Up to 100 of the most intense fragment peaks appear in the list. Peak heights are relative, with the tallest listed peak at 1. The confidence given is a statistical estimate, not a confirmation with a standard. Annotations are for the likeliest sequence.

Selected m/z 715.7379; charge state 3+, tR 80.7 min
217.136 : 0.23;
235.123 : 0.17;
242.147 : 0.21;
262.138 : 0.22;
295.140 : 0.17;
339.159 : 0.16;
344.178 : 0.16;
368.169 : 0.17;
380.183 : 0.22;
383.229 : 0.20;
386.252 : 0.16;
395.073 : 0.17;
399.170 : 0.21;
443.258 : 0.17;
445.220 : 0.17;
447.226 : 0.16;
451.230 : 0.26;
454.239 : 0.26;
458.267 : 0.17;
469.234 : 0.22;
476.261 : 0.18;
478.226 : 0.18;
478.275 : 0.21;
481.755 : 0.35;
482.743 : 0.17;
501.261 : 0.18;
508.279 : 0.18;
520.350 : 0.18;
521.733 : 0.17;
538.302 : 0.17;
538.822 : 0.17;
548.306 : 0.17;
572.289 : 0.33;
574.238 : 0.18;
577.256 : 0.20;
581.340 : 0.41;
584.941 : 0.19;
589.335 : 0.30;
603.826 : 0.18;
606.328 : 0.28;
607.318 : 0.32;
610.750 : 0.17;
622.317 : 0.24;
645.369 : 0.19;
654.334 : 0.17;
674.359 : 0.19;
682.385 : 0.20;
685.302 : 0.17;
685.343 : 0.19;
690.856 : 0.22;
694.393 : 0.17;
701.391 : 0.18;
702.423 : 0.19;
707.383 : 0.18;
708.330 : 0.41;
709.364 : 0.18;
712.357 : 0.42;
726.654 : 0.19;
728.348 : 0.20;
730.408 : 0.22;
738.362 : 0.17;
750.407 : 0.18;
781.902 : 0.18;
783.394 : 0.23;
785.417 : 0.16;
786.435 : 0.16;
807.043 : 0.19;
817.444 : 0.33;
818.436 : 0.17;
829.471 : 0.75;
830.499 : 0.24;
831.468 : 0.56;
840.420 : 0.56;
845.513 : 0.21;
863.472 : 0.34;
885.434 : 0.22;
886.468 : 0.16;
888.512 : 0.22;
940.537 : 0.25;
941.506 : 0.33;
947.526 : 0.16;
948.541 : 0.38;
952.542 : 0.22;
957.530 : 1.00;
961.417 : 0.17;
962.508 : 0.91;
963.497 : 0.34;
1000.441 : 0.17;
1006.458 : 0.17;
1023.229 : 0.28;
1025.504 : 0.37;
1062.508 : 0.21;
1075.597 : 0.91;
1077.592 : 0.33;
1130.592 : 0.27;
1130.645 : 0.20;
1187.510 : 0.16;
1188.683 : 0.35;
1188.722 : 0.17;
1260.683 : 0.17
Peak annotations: y5+ 548.306, y8+ 829.471, y9+ 957.530, y17++ 952.542, b2+ 242.147, b4+ 476.261, b5+ 589.335, b6+ 702.423, b7+ 831.468, b8+ 962.508, b8++ 481.755, b9+ 1075.597, b9++ 538.302, b10+ 1188.683, b17-H2O++ 940.537, PANSV internal 469.234
Suggested sequence: LQPHLLEMLIQLPANSVTK 0.99
PTMs: none; Chemical formula: C97H165N25O27S; Monoisotopic mass: 2144.2027 Da; Precursor mass error: -5.1 ppm; Explained intensity: 27%; Protein match: GPI-anchor transamidase component PIGT (PIGT, Q969N2); Position in protein: 423-441; Species: Homo sapiens

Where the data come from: Origin (species): Homo sapiens. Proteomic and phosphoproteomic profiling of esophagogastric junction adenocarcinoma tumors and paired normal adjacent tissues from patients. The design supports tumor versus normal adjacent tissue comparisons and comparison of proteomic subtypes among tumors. Conditions of this sample: material: esophagogastric junction tissue. The protein sample was treated with trypsin for digestion. The peptides were measured on autoflex.